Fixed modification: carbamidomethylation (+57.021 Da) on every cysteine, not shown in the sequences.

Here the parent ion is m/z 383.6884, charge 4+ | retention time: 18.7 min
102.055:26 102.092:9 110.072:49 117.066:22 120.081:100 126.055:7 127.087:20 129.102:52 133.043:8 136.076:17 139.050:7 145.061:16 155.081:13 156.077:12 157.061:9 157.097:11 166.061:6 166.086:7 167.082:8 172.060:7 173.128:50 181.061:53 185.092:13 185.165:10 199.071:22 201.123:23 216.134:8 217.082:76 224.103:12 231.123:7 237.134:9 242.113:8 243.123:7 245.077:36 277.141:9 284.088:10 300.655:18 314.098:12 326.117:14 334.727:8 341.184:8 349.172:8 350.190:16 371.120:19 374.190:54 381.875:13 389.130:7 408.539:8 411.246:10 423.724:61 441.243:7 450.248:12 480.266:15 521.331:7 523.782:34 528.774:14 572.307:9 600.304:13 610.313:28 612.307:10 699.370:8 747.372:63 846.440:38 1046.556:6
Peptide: DESGPSIVHRKCF - confident
Chemical formula: C65H102N20O21S | Mass error: -0.3 ppm | Intensity explained: 69% | Precursor neutral mass: 1530.724 Da | Order not fixed by the main ion series: D1-E2, S3-G4, R10-K11
Assigned peaks:
* 102.055 = imm. E
* 110.072 = imm. H
* 117.066 = SG-CO internal
* 120.081 = imm. F
* 127.087 = GP-CO internal
* 133.043 = imm. C(cam)
* 145.061 = SG internal
* 155.081 = GP internal
* 157.097 = PS-CO internal
* 166.086 = y1
* 167.082 = PS-H2O internal
* 173.128 = SI-CO internal
* 185.092 = PS internal
* 201.123 = SI internal
* 217.082 = a2
* 224.103 = SGP-H2O internal
* 237.134 = VH internal
* 242.113 = SGP internal
* 245.077 = b2
* 314.098 = b3-H2O
* 326.117 = y2
* 371.120 = b4-H2O
* 374.190 = y5^2
* 381.875 = y9^3
* 389.130 = b4
* 423.724 = y6^2
* 480.266 = y7^2
* 521.331 = VHRK internal
* 523.782 = y8^2
* 572.307 = y9^2
* 610.313 = y4
* 747.372 = y5
* 846.440 = y6
* 1046.556 = y8

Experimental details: The sample under study is from Homo sapiens. HLA-DQ was affinity purified with anti-DQ antibody SPV-L3, and peptides were acid eluted and desalted on C18 tips. Analysis used nano-LC on a PepMap C18 15 cm column with a 45 min gradient, Q Exactive data-dependent MS/MS, and MaxQuant label-free quantification. Conditions of this sample: strain: EBV-transformed B-lymphoblastoid cell line; material: cells; medium: RPMI with 10% fetal calf serum; extract: HLA-DQ bound peptides, anti-DQ affinity purification and acid elution; method: nano-LC C18, Q Exactive data-dependent acquisition, positive mode. Method used for fragmentation: HCD.